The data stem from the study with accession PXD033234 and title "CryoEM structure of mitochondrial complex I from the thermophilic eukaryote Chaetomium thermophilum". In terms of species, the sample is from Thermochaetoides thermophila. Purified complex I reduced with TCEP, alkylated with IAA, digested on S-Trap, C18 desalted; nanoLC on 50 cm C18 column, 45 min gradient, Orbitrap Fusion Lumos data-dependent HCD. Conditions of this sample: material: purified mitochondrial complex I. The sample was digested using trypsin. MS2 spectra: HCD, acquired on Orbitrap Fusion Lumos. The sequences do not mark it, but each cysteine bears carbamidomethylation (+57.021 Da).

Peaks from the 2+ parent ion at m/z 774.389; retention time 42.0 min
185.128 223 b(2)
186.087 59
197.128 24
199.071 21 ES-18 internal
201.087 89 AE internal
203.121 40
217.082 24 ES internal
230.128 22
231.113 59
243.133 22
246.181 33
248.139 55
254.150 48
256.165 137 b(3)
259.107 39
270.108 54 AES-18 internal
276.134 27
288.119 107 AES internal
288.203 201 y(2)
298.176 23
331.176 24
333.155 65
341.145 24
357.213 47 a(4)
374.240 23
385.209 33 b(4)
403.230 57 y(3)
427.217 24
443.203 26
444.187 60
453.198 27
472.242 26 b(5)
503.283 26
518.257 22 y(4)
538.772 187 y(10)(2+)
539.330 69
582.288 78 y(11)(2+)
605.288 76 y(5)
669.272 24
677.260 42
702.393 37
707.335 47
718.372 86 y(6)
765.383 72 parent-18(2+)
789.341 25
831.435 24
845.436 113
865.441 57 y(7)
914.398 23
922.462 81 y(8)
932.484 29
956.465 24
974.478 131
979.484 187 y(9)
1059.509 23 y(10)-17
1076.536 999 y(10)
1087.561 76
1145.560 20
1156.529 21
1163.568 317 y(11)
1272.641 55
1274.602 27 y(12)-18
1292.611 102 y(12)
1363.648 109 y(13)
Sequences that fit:
* ALAESPGGFLSDDLR - confident
Modified residues: none
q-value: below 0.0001
Protein: Rab GTPase activator-like protein (CTHT_0029820, G0S8G7)
Residues: 66-80
Protein's organism: Chaetomium thermophilum
Precursor neutral mass: 1546.763 Da
Likely also present: MVPTKPMCVEAFTEYPPLGR (3+), giving y(5) 539.330, y(6) 702.393, y(7) 831.435, y(8) 932.484